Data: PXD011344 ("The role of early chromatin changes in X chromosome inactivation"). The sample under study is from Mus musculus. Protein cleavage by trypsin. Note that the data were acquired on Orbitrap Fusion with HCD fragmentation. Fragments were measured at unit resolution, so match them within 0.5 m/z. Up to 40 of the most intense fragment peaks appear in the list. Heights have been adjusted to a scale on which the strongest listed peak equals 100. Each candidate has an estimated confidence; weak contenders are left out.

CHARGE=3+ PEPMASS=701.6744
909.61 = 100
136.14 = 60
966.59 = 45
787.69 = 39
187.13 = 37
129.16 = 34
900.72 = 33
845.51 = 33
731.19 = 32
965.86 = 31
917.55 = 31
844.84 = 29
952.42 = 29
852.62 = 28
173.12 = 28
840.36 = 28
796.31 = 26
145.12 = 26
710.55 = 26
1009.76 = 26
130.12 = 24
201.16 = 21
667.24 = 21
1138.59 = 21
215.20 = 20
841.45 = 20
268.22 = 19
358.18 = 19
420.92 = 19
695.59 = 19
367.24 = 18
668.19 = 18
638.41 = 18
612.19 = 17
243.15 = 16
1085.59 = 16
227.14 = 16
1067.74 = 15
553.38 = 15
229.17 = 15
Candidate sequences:
1. ATIEDIANHWWVNWGYK (firm, 99%)
Formula: C100H135N25O26
Monoisotopic mass: 2102.0010 Da
Precursor mass error: +0.2 ppm
Intensity explained: 49%
Bond coverage: 12 of 16
Source protein: NUAK family SNF1-like kinase 1 (Nuak1, Q641K5)
Observed mass: 2102.001 Da
Ions assigned: 367.24 -> y3, 553.38 -> y4, 667.24 -> y5, 952.42 -> y7, 1138.59 -> y8, 638.41 -> y9++, 695.59 -> y10++, 731.19 -> y11++, 787.69 -> y12++, 844.84 -> y13++, 909.61 -> y14++, 965.86 -> y15++, 173.12 -> b2, 129.16 -> y1-H2O, 268.22 -> b3-H2O, 145.12 -> a2, 136.14 -> immonium Y